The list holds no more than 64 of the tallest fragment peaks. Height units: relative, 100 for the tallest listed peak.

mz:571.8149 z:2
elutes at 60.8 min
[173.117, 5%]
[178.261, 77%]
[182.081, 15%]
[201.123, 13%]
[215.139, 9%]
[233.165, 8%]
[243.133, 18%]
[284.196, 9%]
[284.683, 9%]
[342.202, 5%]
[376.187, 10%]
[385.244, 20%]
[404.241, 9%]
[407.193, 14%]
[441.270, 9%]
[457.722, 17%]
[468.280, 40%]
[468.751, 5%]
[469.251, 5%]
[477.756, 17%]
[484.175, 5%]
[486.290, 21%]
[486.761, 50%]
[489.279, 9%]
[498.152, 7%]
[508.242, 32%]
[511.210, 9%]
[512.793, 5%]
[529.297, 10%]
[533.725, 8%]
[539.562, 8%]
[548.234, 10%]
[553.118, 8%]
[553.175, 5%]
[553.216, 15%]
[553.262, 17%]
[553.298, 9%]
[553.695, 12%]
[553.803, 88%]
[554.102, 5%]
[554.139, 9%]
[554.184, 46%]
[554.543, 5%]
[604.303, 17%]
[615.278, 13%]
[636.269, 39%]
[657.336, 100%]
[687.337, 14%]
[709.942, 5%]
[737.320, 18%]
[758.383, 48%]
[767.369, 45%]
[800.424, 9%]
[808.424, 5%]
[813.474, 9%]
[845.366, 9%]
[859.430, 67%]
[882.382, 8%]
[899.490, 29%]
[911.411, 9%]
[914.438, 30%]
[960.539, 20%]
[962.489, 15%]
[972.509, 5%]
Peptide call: GLLTTPQLHY (0.99)
Modifications: none
Elemental formula: C53H83N13O15
Monoisotopic mass: 1141.6132 Da
Share of listed intensity explained: 32%
Bonds covered: 5 of 9
Source protein: Phosphoacetylglucosamine mutase (PGM3, O95394)
Residues: 155-164
Measured neutral mass: 1141.615 Da
Stretches of unproven order: G1-L2, P6-H9
Ions assigned: 182.08 -> y1+, 657.34 -> y5+, 758.38 -> y6+, 859.43 -> y7+, 972.51 -> y8+, 486.76 -> y8++, 284.20 -> b3+, 385.24 -> b4+, 486.29 -> b5+, 477.76 -> y8-H2O++, 468.28 -> b5-H2O+

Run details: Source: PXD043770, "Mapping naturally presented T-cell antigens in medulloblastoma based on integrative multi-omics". Species: Homo sapiens. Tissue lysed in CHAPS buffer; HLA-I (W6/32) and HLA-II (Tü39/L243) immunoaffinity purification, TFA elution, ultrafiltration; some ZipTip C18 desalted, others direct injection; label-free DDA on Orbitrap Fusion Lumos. Data were acquired on peptides that had not been treated with a protease. Instrument used: Orbitrap Fusion Lumos. Fragmentation used: CID.